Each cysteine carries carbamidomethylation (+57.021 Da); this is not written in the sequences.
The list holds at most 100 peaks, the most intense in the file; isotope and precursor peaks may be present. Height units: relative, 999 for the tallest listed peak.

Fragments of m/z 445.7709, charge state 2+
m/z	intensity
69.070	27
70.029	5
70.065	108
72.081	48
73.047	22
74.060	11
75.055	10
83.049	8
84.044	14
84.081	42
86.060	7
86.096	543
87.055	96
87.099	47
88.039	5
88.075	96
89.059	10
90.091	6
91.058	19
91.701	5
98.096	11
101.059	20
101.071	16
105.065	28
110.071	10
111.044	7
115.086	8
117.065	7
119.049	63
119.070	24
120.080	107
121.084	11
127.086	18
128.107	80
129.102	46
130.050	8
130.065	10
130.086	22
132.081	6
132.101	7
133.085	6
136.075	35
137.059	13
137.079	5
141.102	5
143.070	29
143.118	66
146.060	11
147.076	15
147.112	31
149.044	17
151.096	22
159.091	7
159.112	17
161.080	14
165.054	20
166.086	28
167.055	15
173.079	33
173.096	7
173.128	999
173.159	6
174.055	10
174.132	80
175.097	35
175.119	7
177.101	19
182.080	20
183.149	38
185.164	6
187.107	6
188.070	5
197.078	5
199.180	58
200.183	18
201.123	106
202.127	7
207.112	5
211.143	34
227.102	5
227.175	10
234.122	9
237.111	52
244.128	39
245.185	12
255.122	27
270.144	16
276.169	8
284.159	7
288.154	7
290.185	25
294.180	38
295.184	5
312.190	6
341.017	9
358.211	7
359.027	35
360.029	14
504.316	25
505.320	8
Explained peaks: none
Best match: no confident match
Neutral mass: 889.527 Da

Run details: Protein digestion was performed with trypsin. Fragmentation technique: HCD.